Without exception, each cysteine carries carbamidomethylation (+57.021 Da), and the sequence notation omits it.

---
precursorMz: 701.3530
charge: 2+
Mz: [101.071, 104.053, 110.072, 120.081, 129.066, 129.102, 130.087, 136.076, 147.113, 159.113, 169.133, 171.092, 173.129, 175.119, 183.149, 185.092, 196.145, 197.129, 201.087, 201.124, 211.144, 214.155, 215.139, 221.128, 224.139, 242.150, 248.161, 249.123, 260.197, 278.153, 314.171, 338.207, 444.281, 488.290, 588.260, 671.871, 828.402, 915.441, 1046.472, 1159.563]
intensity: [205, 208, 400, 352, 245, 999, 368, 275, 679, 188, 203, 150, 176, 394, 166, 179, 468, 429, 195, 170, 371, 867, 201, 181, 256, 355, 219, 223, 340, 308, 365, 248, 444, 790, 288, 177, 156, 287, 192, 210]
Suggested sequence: QILMSSGSTTFTK via the M+1 peak 90%
Mods: none
Theoretical neutral mass: 1399.7017 Da
Intensity explained: 43%
Bonds covered: 6 of 12
Protein: Pre-mRNA processing splicing factor 8 (NCU07832, Q7SBD3)
Stretches of unproven order: Q1-I2, S6-F11
Matched peaks:
  147.113 y1 +K
  248.161 y2 +T
  828.402 y8
  915.441 y9 +S
  1046.472 y10 +M
  1159.563 y11 +L
  242.150 b2 +QI
  129.102 y1-H2O
  130.087 y1-NH3
  224.139 b2-H2O
  338.207 b3-NH3
  101.071 a1
  214.155 a2
  104.053 Imm-M
  120.081 Imm-F

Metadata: In terms of species, the sample is from Neurospora crassa. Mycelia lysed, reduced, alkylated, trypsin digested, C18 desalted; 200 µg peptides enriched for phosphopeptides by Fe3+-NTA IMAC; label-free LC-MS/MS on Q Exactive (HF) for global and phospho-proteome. Recorded for this sample: strain: FGSC 2489; genotype: wild type; medium: Vogel's salts, pre-grown on 2% sucrose; treatment: glucomannodextrins; dose: 2 mM; time: 2 minute. Digestion of the proteins employed trypsin.